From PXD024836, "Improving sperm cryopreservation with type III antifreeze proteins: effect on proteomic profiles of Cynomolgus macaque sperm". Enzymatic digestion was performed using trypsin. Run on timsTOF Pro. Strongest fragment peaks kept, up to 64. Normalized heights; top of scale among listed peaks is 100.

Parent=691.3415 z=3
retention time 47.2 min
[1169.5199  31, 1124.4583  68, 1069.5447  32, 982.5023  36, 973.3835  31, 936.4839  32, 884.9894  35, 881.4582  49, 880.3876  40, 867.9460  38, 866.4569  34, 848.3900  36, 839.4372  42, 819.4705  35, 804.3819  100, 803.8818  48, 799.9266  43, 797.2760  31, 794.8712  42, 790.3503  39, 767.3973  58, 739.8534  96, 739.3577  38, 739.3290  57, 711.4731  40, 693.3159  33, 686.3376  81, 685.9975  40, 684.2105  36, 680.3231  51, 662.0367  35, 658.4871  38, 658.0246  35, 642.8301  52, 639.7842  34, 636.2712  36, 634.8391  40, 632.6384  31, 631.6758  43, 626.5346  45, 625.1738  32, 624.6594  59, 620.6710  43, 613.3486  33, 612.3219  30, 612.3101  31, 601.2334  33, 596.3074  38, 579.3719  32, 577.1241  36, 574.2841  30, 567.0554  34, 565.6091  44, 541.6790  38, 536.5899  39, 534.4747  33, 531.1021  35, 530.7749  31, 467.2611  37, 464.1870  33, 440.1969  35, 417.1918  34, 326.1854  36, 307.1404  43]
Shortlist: {"[-18.0106]-EQLIEKLIEDDKNSQC[+57.0215]K": "35%", "none of these": "65%"}
Measured neutral mass: 2071.003 Da
Marked peaks:
- 307.1404: y2
- 440.1969: y7^2
- 636.2712: y5
- 739.3577: y12^2
- 794.8712: y13-H2O^2
- 803.8818: y13^2